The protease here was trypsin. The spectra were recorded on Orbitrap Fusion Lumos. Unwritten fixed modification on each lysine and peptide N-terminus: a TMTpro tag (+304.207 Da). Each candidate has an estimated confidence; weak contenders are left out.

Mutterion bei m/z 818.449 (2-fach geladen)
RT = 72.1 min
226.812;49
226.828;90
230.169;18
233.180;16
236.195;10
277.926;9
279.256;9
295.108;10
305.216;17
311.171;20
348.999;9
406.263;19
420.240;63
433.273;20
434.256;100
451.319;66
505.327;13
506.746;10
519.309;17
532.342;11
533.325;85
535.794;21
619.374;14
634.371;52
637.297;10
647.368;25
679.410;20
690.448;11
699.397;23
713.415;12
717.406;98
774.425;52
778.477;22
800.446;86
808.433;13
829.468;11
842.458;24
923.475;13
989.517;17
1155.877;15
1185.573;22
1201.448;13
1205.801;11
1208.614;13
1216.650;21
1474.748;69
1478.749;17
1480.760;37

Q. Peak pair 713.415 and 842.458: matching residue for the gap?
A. Observed difference: 129.043. Matching residue: glutamate (E). Residue mass: 129.043.

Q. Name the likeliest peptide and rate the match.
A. DVGAFEFDK (confidence 99%)

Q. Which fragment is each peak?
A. 305.216: whole tag, 420.240: b(1), 451.319: y(1), 519.309: b(2), 619.374: a(4), 647.368: b(4), 713.415: y(3), 842.458: y(4), 923.475: b(6), 989.517: y(5), 1185.573: b(8), 1216.650: y(8)

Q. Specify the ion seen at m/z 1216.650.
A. m/z 1216.650 is y(8): the last 8 residues (VGAFEFDK), charge 1+.

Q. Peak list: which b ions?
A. b1, b2, b4, b6 and b8.